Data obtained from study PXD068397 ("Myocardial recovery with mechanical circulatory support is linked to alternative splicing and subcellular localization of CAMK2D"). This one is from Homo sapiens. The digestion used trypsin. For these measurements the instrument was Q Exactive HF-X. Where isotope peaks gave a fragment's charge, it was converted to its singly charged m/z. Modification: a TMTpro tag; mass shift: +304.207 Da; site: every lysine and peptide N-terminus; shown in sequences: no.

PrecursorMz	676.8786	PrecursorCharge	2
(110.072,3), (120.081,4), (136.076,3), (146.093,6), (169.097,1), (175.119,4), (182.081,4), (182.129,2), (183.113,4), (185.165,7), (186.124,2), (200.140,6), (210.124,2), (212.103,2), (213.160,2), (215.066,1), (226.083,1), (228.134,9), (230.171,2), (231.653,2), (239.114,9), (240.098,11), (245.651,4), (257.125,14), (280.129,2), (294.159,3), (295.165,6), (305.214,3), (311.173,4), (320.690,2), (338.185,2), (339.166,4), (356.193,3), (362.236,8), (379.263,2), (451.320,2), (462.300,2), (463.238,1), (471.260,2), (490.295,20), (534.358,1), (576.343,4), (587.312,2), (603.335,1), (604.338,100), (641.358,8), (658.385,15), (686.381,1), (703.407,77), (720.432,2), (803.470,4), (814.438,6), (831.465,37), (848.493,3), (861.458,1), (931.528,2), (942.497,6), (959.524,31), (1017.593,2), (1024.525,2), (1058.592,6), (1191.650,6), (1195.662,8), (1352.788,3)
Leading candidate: GQNVQQVIY, very high, 99%
Calculated monoisotopic mass: 1351.7421 Da | Share of listed intensity explained: 72% | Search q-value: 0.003 | From protein: Myosin-7 (MYH7, P12883) | Taxon: Homo sapiens | Termini: one end was not made by the enzyme | Order not shown by the fragments: none
Ion assignments: 136.076: imm Y; 182.081: y1; 185.165: internal-VI-CO; 200.140: internal-VQ-CO; 213.160: internal-VI; 228.134: internal-VQ; 257.125: internal-QQ; 295.165: y2; 305.214: cleaved tag; 356.193: internal-VQQ; 362.236: b1; 462.300: a2; 490.295: b2; 576.343: a3; 587.312: b3-NH3; 604.338: b3; 686.381: b4-NH3; 703.407: b4; 803.470: a5; 814.438: b5-NH3; 831.465: b5; 931.528: a6; 942.497: b6-NH3; 959.524: b6; 1058.592: b7